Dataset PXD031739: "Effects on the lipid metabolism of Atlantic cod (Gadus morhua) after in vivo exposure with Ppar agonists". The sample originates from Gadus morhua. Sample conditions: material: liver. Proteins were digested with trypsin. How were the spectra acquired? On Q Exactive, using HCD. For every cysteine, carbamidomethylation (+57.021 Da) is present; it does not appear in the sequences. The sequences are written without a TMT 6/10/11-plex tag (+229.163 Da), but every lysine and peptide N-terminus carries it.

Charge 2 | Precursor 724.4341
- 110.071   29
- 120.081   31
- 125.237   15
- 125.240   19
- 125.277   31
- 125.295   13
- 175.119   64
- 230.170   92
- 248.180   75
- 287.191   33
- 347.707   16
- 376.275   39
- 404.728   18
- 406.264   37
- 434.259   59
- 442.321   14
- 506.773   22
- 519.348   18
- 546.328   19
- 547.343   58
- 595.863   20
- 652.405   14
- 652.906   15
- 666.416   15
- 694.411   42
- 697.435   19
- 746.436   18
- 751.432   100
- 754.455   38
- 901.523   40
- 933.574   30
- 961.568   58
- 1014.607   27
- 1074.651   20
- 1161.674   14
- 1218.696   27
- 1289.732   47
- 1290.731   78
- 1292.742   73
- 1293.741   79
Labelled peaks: 175.12 [y1 +R], 697.44 [y6], 754.46 [y7 +G], 901.52 [y8 +F], 1014.61 [y9 +L], 1161.67 [y10 +F], 287.19 [b1 +G], 434.26 [b2 +F], 547.34 [b3 +L], 694.41 [b4 +F], 751.43 [b5 +G], 961.57 [b7 +PL], 1074.65 [b8 +L], 406.26 [a2], 519.35 [a3], 666.42 [a4], 933.57 [a7], 120.08 [imm. F], 230.17 [cleaved tag]
Best candidate: GFLFGPLLAQR
Conf.: 99%
Error: -0.9 ppm; Intensity explained: 54%; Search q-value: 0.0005; Protein match: Adenine phosphoribosyltransferase (APRT, A0A8C4YZA4); Location: 71-81; Taxon: Gadus morhua; Measured neutral mass: 1446.854 Da